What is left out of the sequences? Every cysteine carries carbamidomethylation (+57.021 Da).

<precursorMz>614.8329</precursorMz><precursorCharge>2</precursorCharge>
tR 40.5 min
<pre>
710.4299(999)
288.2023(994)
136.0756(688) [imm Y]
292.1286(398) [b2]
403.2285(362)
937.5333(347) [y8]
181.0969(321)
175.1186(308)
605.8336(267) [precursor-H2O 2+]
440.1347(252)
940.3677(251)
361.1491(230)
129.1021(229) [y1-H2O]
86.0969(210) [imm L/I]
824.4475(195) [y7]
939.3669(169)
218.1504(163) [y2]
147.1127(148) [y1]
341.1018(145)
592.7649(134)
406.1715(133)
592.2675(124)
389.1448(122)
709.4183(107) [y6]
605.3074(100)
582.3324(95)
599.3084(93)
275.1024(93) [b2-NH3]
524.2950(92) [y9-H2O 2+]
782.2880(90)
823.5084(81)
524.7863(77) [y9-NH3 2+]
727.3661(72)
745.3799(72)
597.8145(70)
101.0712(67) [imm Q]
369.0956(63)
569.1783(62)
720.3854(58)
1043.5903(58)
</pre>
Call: YQIDKTYVAK - 0.99
Molecular formula: C57H89N13O17 | Intensity explained: 36% | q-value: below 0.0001 | Source protein: Pseudouridine synthase (BATR1942_09460, A0ABN3ZA07) | Observed mass: 1227.651 Da
Looks chimeric with: QGGYIPGVRPGK (2+), giving b4 = 406.1715, y7 = 710.4299, y8 = 823.5084, y10 = 1043.5903

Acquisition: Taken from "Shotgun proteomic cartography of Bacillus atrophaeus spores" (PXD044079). The sample was taken from Bacillus atrophaeus ATCC 9372. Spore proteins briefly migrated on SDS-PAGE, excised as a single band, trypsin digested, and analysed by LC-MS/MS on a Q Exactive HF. Sample conditions: strain: ATCC 9372; material: spores; extract: SDS-PAGE single band, trypsin digest. For digestion, trypsin was used. MS/MS acquired on Q Exactive HF.